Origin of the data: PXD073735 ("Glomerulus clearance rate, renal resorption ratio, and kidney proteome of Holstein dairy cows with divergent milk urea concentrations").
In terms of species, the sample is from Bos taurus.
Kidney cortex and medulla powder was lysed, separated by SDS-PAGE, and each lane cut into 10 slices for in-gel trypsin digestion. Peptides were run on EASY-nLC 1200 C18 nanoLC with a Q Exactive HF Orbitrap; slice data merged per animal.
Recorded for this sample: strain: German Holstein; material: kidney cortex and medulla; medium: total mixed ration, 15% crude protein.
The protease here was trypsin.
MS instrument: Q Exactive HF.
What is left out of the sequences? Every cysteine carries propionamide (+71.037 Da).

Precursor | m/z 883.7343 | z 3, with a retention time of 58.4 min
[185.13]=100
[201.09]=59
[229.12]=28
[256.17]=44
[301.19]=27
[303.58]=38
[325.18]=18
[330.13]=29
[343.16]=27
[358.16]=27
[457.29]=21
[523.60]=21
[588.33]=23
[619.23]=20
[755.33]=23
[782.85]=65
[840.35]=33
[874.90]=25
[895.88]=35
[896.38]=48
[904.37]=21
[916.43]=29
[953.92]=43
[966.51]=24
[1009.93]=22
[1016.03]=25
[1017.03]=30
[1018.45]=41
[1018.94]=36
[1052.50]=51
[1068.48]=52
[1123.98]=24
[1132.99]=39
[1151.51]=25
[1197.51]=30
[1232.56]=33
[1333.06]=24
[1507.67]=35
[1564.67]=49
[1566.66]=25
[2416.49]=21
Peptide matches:
1. ALAEEVEVQ[Deamidated]DGPNEDGEMFMRPGK - 55%
Fragment matches:
301.19	y3 +PGK
457.29	y4 +R
588.33	y5 +M
1052.50	y9
1507.67	y13
1564.67	y14 +G
782.85	y14++
840.35	y15++ +D
1018.94	y18++ +EVQ[Deamidated]
1068.48	y19++ +V
1132.99	y20++ +E
1197.51	y21++ +E
185.13	b2 +AL
256.17	b3 +A
895.88	y16-H2O++
896.38	y16-NH3++
1009.93	y18-H2O++
1123.98	y20-H2O++
201.09	internal AE
229.12	internal EV
330.13	internal AEE
358.16	internal EEV